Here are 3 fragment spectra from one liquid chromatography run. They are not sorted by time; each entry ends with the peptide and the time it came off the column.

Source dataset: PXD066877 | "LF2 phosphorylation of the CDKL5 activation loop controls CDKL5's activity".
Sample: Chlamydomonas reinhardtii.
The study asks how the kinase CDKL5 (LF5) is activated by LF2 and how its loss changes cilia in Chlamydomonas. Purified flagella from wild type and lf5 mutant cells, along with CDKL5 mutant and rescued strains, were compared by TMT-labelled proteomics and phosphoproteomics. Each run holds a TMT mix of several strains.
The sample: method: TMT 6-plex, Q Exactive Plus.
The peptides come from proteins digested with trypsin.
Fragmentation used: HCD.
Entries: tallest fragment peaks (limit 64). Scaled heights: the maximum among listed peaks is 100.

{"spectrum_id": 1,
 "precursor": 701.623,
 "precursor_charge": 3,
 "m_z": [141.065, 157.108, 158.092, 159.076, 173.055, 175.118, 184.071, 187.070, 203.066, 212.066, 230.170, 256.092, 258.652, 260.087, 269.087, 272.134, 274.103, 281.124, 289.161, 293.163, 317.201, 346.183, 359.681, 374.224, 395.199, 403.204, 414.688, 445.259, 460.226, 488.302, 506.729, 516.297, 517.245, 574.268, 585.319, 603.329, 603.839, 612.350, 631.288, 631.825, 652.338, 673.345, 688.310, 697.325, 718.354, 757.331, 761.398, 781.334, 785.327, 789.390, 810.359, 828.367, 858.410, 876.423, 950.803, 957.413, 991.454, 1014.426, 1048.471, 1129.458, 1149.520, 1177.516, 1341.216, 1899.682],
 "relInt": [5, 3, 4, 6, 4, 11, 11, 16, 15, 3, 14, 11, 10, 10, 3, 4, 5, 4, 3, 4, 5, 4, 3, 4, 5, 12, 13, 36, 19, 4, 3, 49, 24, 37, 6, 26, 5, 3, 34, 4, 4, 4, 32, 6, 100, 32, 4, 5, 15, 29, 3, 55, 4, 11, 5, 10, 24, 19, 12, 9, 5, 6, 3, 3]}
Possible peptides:
#1 [+229.1629]-SGAASDASDGEAS[+79.9663]GGGGGGGGGR [almost certain]
Peaks accounted for:
  141.07 int AS-H2O
  157.11 y1-H2O
  158.09 y1-NH3
  159.08 int AS
  173.06 int DG
  175.12 y1
  187.07 int DA
  203.07 int SD
  230.17 whole tag
  256.09 int ASD-H2O
  260.09 int SDG
  272.13 y3-NH3
  274.10 int ASD
  289.16 y3
  317.20 b1
  346.18 y4
  374.22 b2
  403.20 y5
  414.69 y12-H3PO4²⁺
  445.26 b3
  460.23 y6
  488.30 a4
  516.30 b4
  517.25 y7
  574.27 y8
  585.32 b5-H2O
  603.33 b5
  631.29 y9
  688.31 y10
  718.35 b6
  757.33 y11-H3PO4
  761.40 a7
  789.39 b7
  828.37 y12-H3PO4
  858.41 b8-H2O
  876.42 b8
  957.41 y13-H3PO4
  991.45 b9
  1014.43 y14-H3PO4
  1048.47 b10
  1129.46 y15-H3PO4
  1149.52 a11
  1177.52 b11
Elution time: 70.8 minutes

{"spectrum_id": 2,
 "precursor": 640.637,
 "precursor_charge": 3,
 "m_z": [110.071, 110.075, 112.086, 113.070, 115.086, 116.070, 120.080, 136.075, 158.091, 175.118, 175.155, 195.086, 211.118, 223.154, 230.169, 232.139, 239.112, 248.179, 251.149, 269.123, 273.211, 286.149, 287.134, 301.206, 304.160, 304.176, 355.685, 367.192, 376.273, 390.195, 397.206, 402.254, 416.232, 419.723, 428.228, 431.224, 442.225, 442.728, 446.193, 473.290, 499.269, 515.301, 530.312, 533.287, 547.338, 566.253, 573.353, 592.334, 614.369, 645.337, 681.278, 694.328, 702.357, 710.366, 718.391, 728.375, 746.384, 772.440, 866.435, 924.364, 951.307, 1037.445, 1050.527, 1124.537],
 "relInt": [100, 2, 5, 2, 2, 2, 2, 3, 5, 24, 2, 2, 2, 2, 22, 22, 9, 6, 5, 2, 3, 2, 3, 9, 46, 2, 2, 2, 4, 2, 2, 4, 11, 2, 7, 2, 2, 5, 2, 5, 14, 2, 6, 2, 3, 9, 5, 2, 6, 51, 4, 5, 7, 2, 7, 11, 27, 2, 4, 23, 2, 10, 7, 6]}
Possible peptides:
#1 [+229.1629]-ATAGDTHLGGEDFDER [almost certain]
Peaks accounted for:
  110.07 imm(H)
  112.09 imm(R-NH3)
  120.08 imm(F)
  158.09 y1-NH3
  175.12 y1
  211.12 int TH-CO
  223.15 int HL-CO
  230.17 whole tag
  239.11 int TH
  251.15 int HL
  273.21 a1
  286.15 y2-H2O
  287.13 y2-NH3
  301.21 b1
  304.16 y2
  402.25 b2
  442.23 b7²⁺
  473.29 b3
  530.31 b4
  566.25 y4
  645.34 b5
  681.28 y5
  718.39 a6
  728.38 b6-H2O
  746.38 b6
  924.36 y8
  1037.45 y9
Likely interfering peptide: [+229.1629]-ADVVTGYDGR/2 at m/z 641.34, with y2 232.14, b2 416.23, b3 515.30, b4 614.37, b6 772.44, y8 866.44, b8 1050.53
Elution time: 124.0 minutes

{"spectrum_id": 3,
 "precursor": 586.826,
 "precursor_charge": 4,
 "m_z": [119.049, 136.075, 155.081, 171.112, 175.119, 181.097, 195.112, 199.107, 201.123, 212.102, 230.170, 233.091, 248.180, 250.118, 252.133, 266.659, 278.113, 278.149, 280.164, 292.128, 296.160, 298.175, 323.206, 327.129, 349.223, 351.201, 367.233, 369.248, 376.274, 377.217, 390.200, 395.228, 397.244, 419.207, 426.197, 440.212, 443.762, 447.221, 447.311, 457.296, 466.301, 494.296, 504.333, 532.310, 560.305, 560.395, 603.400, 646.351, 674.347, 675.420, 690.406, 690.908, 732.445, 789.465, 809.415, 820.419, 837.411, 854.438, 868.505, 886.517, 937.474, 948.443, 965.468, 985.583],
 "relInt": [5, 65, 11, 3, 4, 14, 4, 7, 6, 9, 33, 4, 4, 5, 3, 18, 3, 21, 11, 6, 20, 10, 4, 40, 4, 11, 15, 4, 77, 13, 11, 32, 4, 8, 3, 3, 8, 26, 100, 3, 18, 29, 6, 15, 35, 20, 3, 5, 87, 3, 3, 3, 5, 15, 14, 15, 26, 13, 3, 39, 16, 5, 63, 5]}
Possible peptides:
#1 [+229.1629]-C[+57.0215]GINYQPPTVVPGGDLAK[+229.1629] [almost certain]
Peaks accounted for:
  136.08 imm(Y)
  155.08 int PG
  171.11 int GI
  181.10 int PT-H2O
  195.11 int PP
  199.11 int PT
  201.12 int TV
  212.10 int PGG
  230.17 whole tag
  250.12 int NY-CO
  278.11 int NY
  278.15 int PPT-H2O
  280.16 int PTV-H2O
  292.13 int YQ
  296.16 int PPT
  298.18 int PTV
  327.13 int PGGD
  376.27 y1
  390.20 b1
  395.23 int PPTV
  397.24 int PTVV
  440.21 int PGGDL
  443.76 y7²⁺
  447.22 b2
  447.31 y2
  494.30 int PPTVV
  532.31 a3
  560.31 b3
  560.40 y3
  646.35 a4
  674.35 b4
  675.42 y4
  690.41 y12²⁺
  690.91 y12²⁺+i
  732.45 y5
  789.47 y6
  809.42 a5
  837.41 b5
  868.51 y7-H2O
  886.52 y7
  937.47 a6
  948.44 b6-NH3
  965.47 b6
  985.58 y8
Elution time: 192.4 minutes